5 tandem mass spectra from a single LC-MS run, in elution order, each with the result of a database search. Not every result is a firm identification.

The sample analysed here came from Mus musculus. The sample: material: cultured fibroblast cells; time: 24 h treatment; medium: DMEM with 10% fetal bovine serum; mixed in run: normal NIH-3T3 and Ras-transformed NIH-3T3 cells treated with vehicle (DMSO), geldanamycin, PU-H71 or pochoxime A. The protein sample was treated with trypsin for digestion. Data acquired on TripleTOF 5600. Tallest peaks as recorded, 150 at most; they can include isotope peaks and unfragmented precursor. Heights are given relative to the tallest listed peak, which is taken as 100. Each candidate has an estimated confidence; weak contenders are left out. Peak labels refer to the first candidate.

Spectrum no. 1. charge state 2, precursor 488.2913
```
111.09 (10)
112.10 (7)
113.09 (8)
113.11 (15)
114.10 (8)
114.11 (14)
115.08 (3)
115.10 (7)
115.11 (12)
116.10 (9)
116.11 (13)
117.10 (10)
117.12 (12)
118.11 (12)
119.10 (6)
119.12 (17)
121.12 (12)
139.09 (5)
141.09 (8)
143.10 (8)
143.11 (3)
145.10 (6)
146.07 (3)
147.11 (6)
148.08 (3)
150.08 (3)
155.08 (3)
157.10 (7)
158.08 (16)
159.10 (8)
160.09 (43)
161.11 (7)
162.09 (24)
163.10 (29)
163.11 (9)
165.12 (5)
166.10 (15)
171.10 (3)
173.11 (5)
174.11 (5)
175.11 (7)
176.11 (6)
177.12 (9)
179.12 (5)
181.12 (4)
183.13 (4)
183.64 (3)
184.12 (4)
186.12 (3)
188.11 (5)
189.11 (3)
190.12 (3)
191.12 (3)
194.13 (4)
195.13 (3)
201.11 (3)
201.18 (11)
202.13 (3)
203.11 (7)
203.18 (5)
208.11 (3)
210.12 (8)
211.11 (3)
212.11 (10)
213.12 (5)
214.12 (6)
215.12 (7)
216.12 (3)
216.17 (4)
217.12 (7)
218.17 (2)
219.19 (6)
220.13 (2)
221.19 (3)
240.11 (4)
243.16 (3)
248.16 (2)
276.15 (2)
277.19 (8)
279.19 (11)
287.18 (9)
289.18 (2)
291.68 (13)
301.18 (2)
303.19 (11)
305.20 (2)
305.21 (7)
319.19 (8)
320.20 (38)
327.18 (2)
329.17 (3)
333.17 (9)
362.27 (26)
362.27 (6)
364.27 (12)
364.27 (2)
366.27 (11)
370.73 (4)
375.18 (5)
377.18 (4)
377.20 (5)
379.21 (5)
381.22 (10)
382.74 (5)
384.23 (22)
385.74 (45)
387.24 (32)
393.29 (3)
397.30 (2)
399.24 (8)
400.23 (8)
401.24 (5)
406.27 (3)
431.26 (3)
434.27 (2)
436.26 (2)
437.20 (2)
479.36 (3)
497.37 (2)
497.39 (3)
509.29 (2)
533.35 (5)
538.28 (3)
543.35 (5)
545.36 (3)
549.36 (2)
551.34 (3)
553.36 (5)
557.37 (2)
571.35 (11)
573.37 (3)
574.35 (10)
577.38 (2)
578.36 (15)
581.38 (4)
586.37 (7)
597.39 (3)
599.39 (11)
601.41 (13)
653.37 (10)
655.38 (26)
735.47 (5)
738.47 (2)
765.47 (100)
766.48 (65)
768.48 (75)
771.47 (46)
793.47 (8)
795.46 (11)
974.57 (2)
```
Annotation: no assignments
Likeliest peptide: none found
Precursor neutral mass: 974.568 Da

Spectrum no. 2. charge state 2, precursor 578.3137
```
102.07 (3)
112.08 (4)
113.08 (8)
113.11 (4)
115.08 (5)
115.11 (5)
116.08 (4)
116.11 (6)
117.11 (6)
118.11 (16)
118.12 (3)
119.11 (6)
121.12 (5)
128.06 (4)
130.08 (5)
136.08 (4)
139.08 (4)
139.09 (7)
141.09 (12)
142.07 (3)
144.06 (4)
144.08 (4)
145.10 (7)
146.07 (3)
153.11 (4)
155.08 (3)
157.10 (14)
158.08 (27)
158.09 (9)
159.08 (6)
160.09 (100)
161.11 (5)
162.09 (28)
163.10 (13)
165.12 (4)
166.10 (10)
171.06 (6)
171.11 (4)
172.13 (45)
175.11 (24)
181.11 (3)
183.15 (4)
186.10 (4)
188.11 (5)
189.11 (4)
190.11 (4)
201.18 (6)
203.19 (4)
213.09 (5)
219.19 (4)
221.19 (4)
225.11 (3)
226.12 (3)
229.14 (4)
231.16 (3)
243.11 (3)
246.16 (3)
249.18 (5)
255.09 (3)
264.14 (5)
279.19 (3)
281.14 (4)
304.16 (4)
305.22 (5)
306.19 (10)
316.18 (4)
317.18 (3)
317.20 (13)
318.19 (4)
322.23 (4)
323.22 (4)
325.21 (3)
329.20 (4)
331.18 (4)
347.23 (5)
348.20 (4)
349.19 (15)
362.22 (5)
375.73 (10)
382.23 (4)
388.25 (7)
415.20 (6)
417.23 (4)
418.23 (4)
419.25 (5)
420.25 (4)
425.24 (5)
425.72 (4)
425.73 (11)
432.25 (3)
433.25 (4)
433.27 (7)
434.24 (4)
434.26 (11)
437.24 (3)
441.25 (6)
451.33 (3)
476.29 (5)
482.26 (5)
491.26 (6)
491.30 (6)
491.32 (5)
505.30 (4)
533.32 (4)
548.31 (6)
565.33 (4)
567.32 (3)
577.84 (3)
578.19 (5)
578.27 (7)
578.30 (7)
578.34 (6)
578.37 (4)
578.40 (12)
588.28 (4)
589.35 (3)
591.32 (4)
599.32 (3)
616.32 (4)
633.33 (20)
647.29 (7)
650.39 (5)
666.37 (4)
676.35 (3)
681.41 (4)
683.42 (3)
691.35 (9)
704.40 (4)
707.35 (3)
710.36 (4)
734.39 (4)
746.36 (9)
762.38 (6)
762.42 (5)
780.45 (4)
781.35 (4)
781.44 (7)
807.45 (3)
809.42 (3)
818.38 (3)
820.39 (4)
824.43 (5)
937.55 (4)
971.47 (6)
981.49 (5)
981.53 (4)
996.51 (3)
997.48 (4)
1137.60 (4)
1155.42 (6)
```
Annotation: no assignments
Likeliest peptide: no confident match
Precursor neutral mass: 1154.613 Da

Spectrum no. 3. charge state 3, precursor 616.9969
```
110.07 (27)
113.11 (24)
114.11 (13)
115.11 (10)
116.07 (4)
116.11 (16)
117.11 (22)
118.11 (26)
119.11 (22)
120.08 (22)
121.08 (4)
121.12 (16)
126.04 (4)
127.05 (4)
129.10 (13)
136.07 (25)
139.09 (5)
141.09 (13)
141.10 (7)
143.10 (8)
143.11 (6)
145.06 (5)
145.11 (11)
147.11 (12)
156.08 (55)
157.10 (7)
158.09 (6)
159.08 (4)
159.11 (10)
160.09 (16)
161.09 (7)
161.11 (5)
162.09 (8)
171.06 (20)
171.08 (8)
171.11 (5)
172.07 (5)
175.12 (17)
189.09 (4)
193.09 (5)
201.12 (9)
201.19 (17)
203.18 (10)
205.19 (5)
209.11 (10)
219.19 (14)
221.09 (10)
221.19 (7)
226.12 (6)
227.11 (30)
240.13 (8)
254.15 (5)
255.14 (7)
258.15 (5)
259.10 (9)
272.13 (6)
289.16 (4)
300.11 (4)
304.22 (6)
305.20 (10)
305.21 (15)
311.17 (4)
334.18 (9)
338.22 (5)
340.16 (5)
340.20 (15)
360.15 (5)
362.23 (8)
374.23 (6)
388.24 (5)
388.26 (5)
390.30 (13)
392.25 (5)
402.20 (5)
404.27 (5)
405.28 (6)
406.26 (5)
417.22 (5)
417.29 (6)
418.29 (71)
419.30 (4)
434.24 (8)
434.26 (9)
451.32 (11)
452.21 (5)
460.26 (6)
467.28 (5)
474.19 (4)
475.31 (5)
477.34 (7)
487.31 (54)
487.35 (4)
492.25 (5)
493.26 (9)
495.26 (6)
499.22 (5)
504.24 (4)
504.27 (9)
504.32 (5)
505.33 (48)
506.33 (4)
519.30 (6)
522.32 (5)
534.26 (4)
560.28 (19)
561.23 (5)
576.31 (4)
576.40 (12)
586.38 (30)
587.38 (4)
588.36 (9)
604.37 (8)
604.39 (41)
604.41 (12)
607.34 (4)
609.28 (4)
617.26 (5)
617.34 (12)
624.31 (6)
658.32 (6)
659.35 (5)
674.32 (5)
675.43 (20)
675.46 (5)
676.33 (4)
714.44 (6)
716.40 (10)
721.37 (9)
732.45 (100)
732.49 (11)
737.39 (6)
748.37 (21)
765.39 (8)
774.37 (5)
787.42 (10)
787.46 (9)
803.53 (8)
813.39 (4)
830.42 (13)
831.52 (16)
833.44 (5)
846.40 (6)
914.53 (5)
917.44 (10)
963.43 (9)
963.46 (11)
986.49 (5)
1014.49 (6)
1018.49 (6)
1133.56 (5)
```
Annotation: no assignments
Likeliest peptide: not identified
Precursor neutral mass: 1847.969 Da

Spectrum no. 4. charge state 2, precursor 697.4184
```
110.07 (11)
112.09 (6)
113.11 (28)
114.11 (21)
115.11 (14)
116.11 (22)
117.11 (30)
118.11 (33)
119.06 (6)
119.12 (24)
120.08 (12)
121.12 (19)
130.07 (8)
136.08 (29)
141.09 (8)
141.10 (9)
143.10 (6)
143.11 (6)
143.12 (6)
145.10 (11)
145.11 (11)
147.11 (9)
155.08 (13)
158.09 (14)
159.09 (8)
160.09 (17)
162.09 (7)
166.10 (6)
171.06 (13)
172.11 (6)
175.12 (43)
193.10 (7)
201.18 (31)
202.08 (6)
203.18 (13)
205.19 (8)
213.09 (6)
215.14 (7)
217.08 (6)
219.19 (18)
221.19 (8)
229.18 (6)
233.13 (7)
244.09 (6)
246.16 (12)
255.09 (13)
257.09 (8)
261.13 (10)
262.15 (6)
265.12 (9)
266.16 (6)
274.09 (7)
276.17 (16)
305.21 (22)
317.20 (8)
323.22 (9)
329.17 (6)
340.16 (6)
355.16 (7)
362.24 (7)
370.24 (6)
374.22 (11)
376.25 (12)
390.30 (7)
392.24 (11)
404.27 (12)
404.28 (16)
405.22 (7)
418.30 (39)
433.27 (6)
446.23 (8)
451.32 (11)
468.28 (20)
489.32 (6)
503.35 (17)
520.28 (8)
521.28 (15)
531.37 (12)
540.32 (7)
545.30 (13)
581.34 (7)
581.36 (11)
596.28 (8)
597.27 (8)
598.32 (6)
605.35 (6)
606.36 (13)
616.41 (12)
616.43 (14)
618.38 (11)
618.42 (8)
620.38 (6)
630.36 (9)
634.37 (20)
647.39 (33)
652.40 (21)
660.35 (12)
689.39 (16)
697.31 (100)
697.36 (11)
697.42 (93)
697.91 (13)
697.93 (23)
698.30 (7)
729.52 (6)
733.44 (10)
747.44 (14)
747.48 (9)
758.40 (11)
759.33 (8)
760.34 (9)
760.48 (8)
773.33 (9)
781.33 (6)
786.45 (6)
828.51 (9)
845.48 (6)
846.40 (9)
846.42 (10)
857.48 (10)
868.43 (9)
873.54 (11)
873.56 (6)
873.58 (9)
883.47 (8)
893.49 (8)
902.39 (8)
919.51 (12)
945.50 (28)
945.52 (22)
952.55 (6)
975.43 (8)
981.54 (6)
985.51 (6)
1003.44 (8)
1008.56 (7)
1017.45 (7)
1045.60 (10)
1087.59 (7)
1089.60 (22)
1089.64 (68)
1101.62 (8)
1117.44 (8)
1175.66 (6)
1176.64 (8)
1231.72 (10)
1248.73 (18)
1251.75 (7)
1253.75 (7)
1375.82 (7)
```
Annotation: 175.12 y(1)+, 647.39 y(5)+, 760.48 y(6)+, 873.54 y(7)+, 392.24 b(1)+, 521.28 b(2)+, 634.37 b(3)+, 747.44 b(4)+, 158.09 y(1)-NH3+, 370.24 y(3)-NH3+, 630.36 y(5)-NH3+, 697.42 p++, 136.08 immonium Y, 305.21 tag ion, 113.11 reporter, 114.11 reporter, 115.11 reporter, 116.11 reporter, 117.11 reporter, 118.11 reporter, 119.12 reporter, 121.12 reporter
Likeliest peptide: (itraq8)-SELIPYLVR - 0.60
Precursor neutral mass: 1392.822 Da

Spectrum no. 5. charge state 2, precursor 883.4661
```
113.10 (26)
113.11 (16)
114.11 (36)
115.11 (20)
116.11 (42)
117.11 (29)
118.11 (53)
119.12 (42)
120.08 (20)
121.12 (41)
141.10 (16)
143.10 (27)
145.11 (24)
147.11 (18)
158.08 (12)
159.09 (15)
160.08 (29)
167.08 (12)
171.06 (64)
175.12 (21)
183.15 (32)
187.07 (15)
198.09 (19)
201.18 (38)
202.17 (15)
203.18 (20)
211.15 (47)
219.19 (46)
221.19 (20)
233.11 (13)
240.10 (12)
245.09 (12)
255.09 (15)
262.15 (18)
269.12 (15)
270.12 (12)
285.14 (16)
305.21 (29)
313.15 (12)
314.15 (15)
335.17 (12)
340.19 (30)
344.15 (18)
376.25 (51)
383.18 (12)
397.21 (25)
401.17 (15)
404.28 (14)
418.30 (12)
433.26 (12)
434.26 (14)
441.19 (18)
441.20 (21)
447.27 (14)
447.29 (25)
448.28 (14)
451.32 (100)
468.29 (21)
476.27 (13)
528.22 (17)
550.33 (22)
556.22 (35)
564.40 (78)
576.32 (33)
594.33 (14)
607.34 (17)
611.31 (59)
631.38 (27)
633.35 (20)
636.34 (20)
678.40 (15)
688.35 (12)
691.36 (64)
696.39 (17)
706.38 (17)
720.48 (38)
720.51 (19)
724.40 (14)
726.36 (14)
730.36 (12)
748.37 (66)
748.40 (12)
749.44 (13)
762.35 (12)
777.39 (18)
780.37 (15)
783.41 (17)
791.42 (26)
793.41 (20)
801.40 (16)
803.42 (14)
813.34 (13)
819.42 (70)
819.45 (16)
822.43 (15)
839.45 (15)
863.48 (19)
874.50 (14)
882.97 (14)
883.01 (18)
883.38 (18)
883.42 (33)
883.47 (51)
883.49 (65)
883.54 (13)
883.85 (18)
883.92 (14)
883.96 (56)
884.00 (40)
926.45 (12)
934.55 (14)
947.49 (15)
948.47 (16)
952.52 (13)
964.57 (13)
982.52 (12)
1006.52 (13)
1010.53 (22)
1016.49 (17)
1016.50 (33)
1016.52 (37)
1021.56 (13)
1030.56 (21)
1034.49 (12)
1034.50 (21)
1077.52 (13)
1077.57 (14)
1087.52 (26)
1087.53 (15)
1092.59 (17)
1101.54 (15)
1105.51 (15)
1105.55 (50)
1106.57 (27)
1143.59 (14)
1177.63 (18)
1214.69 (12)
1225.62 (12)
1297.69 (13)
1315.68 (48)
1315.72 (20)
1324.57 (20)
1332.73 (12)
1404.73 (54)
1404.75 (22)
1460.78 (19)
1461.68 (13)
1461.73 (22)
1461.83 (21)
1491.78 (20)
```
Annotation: no assignments
Likeliest peptide: no peptide assigned
Precursor neutral mass: 1764.918 Da